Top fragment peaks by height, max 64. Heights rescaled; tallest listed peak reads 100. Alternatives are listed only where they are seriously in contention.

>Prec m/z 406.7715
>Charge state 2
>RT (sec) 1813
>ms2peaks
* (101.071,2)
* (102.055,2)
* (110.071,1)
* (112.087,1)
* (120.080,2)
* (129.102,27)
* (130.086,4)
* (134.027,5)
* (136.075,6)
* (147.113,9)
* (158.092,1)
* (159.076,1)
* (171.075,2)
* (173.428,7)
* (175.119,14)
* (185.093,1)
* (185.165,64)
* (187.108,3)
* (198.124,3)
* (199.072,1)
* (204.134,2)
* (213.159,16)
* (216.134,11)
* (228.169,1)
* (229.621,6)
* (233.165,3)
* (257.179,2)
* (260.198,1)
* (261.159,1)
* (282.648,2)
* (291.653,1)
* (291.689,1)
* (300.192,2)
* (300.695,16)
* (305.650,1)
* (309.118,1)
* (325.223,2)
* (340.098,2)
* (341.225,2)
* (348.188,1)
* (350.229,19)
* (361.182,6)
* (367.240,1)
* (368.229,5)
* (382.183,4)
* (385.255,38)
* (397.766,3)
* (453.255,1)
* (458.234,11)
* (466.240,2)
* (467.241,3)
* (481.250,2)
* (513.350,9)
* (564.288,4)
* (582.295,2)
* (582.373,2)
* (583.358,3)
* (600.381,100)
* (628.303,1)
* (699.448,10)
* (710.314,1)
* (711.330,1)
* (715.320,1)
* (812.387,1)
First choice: LVSKPLR, highly likely, 95%
Modified residues: none | Molecular formula: C37H69N11O9 | Precursor error: +0.6 ppm | Share of listed intensity explained: 70% | Bonds covered: 5 of 6 | Measured neutral mass: 811.528 Da
Matched peaks:
imm. R-NH3: 112.087
y1-NH3: 158.092
y1: 175.119
a2: 185.165
internal VS: 187.108
internal SK-H2O: 198.124
b2: 213.159
internal SK: 216.134
y4^2+: 257.179
y5-H2O^2+: 291.689
b3: 300.192
y5^2+: 300.695
y6-H2O^2+: 341.225
y6^2+: 350.229
y3-NH3: 368.229
y3: 385.255
precursor-H2O^2+: 397.766
y4: 513.350
y5-H2O: 582.373
y5-NH3: 583.358
y5: 600.381
y6: 699.448

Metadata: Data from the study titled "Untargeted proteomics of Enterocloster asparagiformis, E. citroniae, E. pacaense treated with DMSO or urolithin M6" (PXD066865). Conditions of this sample: material: cell lysate; treatment: vehicle (DMSO); time: 4 h. Protease: trypsin. The mass spectrometer used for acquisition was Orbitrap Fusion.